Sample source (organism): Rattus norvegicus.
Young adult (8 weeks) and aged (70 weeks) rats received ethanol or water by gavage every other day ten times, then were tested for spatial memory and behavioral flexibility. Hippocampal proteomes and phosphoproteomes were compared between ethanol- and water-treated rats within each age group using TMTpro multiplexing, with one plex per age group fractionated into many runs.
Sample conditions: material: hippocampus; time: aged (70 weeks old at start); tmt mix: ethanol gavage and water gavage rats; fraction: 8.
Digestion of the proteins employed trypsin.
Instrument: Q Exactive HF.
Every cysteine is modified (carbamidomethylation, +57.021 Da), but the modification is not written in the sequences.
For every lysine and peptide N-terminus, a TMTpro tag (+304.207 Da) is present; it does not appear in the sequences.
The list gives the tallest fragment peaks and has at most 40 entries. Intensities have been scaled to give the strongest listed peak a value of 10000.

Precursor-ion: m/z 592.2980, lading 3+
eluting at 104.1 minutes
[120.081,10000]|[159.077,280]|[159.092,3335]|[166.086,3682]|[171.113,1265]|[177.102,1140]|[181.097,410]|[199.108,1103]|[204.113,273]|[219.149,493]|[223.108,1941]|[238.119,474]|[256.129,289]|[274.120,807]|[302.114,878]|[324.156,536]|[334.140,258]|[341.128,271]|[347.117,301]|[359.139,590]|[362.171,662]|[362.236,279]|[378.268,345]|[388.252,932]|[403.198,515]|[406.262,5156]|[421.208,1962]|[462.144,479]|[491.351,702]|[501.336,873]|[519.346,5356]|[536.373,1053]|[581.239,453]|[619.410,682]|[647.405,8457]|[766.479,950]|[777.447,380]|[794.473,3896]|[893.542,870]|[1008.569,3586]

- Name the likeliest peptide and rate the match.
  TIQFVDWCPTGF [secure]

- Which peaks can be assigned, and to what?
  imm F	120.081
int TG	159.077
imm W	159.092
y1+	166.086
int PT-CO	171.113
int PT-H2O	181.097
int PT	199.108
y2+	223.108
int PTG-H2O	238.119
int PTG	256.129
int DW-CO	274.120
int DW	302.114
y3+	324.156
int CPT-H2O	341.128
int WC	347.117
int CPT	359.139
int FVD	362.171
a1+	378.268
y4-H2O+	403.198
b1+	406.262
y4+	421.208
int DWC	462.144
a2+	491.351
b2-H2O+	501.336
b2+	519.346
y5+	581.239
a3+	619.410
b3+	647.405
a4+	766.479
b4-NH3+	777.447
b4+	794.473
b5+	893.542
b6+	1008.569

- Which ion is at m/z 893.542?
  The peak at m/z 893.542 is the ion b5+, which here means the first 5 residues (TIQFV), charge 1+.

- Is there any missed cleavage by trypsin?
  No missed sites.

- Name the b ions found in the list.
  b1, b2, b3, b4, b5 and b6.